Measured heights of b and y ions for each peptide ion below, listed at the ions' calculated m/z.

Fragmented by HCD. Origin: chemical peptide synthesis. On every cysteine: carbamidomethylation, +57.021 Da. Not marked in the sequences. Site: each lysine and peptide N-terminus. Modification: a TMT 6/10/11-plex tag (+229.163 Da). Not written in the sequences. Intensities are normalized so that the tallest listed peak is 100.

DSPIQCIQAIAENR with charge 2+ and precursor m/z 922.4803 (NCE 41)
175.119 43 y1
289.162 62 y2
345.197 100 b1
418.204 7 y3
432.229 58 b2
489.242 22 y4
529.282 14 b3
602.326 16 y5
642.366 52 b4
673.363 23 y6
770.425 50 b5
801.421 19 y7
914.505 21 y8
930.455 42 b6
1043.539 19 b7
1074.536 27 y9
1171.598 21 b8
1202.595 23 y10
1242.635 16 b9
1315.679 10 y11
1355.719 3 b10
1412.731 34 y12
1499.763 43 y13

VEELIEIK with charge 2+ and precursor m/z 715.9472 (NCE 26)
329.239 71 b1
376.276 84 y1
458.281 59 b2
489.360 82 y2
587.324 62 b3
618.402 78 y3
700.408 76 b4
731.486 66 y4
813.492 72 b5
844.570 58 y5
942.535 100 b6
973.613 45 y6
1055.619 57 b7
1102.656 80 y7

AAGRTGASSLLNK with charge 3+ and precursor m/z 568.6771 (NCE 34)
293.187 26 b4++
301.207 13 b1
302.205 4 y3++
376.276 48 y1
407.740 9 b7++
429.266 4 b3
445.779 9 y6++
451.256 9 b8++
490.319 100 y2
494.772 43 b9++
551.314 43 b10++
560.332 4 y9++
603.403 70 y3
607.856 43 b11++
664.878 26 b12++
666.893 4 y11++
702.412 30 y12++
803.519 13 y5
890.551 9 y6
1101.621 4 b10
1119.657 4 y9